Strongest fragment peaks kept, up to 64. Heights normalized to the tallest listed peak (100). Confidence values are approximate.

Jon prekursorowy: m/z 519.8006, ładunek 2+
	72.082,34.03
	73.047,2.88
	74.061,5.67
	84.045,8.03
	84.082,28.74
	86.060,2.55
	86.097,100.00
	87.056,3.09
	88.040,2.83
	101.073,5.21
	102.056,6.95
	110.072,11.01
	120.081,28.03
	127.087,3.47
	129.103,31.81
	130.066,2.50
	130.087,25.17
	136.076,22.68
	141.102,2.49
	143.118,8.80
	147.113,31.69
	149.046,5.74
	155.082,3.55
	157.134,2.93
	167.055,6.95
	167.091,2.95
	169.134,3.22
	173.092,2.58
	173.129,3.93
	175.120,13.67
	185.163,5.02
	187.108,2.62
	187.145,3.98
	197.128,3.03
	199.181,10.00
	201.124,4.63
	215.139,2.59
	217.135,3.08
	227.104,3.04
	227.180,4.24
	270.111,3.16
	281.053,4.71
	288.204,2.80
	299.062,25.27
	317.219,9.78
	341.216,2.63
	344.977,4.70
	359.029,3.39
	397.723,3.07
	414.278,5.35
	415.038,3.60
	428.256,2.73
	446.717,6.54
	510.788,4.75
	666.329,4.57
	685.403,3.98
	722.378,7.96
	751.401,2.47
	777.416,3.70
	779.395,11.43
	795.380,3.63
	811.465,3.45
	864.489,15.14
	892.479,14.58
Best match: KITSEYGLK - moderate, 75%; or other - very weak, 25%
Peak labels: 74.06 [imm T]; 84.05 [imm E-H2O]; 84.08 [imm K-NH3]; 86.10 [imm L/I]; 102.06 [imm E]; 129.10 [y1-H2O]; 130.09 [y1-NH3]; 136.08 [imm Y]; 147.11 [y1]; 317.22 [y3]; 510.79 [precursor-H2O++]; 722.38 [b6]; 751.40 [a7]; 779.40 [b7]; 864.49 [a8]; 892.48 [b8]

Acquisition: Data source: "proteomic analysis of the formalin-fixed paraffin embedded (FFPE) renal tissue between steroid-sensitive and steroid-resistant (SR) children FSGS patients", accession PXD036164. Sample from Homo sapiens. Experimental condition: material: kidney biopsy, formalin-fixed paraffin-embedded; clinical group: focal segmental glomerulosclerosis (children). Protease for the digest: trypsin. Recorded with HCD fragmentation (instrument: Q Exactive HF).